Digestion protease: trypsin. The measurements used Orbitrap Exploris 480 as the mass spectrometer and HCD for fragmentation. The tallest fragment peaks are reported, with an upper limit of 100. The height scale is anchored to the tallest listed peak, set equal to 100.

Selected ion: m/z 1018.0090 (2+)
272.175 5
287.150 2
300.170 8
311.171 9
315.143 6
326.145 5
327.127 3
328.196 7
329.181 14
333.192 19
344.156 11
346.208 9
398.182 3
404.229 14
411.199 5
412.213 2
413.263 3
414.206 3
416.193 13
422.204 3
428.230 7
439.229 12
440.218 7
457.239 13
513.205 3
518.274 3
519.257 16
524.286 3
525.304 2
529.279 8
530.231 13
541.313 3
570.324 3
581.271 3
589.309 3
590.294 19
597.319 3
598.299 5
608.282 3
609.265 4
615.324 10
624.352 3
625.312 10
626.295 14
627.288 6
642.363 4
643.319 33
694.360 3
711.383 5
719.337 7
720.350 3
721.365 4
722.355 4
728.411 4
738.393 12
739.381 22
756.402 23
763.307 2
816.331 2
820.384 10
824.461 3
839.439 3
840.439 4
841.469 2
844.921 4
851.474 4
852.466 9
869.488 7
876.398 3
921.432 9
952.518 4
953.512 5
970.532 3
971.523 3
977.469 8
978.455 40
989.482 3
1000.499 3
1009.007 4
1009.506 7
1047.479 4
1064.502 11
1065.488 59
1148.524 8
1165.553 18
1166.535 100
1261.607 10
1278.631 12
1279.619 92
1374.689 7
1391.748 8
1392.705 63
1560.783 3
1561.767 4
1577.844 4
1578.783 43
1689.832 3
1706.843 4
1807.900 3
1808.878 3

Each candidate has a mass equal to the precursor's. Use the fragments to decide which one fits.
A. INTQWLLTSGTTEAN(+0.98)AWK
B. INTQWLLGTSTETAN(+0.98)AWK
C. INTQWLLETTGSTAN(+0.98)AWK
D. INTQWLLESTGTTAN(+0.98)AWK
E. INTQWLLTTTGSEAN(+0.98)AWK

Candidate A. Matches (b and y ions) = 21 for A, 17 for B, 15 for C, 15 for D and 18 for E.

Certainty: 99%
Identified fragments:
- internal-WL-CO, 272.175
- internal-QW-CO, 287.150
- internal-WL, 300.170
- b3-H2O, 311.171
- internal-QW, 315.143
- internal-NTQ-H2O, 326.145
- b3, 329.181
- y2, 333.192
- internal-NTQ, 344.156
- internal-TQW-H2O, 398.182
- y3, 404.229
- internal-TQW, 416.193
- internal-QWL, 428.230
- b4-H2O, 439.229
- b4-NH3, 440.218
- b4, 457.239
- y4, 519.257
- internal-TQWL, 529.279
- internal-QWLL, 541.313
- y5, 590.294
- a5, 615.324
- b5-H2O, 625.312
- b5-NH3, 626.295
- b5, 643.319
- y6, 719.337
- a6, 728.411
- b6-H2O, 738.393
- b6-NH3, 739.381
- b6, 756.402
- y7, 820.384
- y15-H2O(2+), 844.921
- b7-H2O, 851.474
- b7-NH3, 852.466
- b7, 869.488
- y8, 921.432
- b8-H2O, 952.518
- b8-NH3, 953.512
- b8, 970.532
- y9, 978.455
- precursor-H2O(2+), 1009.007
- precursor-NH3(2+), 1009.506
- y10-H2O, 1047.479
- y10, 1065.488
- y11-H2O, 1148.524
- y11, 1166.535
- y12-H2O, 1261.607
- y12, 1279.619
- y13-H2O, 1374.689
- y13, 1392.705
- y14-H2O, 1560.783
- y14-NH3, 1561.767
- y14, 1578.783
- y15, 1706.843
- y16, 1807.900